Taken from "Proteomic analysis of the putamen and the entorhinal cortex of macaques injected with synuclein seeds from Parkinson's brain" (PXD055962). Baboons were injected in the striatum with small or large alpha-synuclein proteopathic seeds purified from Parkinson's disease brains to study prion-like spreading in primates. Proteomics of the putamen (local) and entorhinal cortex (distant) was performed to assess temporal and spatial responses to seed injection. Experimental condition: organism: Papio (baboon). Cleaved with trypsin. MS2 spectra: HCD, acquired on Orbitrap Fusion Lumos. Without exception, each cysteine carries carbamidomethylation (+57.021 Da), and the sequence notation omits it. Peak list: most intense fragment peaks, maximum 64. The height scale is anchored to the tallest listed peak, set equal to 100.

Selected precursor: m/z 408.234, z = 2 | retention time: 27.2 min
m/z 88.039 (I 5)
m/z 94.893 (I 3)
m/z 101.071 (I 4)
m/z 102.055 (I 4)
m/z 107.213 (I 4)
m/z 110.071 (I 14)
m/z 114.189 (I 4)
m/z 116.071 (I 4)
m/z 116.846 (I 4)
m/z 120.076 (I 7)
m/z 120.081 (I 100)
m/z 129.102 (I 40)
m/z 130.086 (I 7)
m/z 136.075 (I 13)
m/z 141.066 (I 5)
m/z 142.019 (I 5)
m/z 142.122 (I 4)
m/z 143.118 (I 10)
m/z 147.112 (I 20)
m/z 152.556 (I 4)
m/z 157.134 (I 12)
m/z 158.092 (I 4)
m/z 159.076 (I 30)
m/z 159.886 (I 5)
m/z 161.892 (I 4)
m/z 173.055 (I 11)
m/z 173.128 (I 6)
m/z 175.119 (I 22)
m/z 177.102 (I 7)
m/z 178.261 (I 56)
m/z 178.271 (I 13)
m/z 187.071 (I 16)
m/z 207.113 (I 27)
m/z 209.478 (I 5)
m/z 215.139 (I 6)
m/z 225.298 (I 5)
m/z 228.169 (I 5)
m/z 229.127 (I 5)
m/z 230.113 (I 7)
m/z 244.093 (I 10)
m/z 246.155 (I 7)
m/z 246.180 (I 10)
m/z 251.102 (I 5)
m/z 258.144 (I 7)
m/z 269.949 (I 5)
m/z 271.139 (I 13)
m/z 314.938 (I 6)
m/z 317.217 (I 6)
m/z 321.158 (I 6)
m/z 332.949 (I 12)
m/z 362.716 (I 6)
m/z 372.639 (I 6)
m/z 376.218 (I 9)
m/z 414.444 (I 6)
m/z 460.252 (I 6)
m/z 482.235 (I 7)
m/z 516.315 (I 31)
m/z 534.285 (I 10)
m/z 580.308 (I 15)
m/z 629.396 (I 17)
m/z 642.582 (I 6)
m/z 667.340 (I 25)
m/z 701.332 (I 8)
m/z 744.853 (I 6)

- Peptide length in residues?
  8 amino acid residues.

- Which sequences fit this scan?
  DAIAQAVK - firm

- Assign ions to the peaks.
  {"88.039": "a1", "101.071": "Q immonium", "129.102": "y1-H2O", "130.086": "y1-NH3", "147.112": "y1", "159.076": "a2", "187.071": "b2", "228.169": "y2-H2O", "246.180": "y2", "317.217": "y3", "516.315": "y5", "629.396": "y6"}

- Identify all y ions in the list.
  y1, y2, y3, y5 and y6.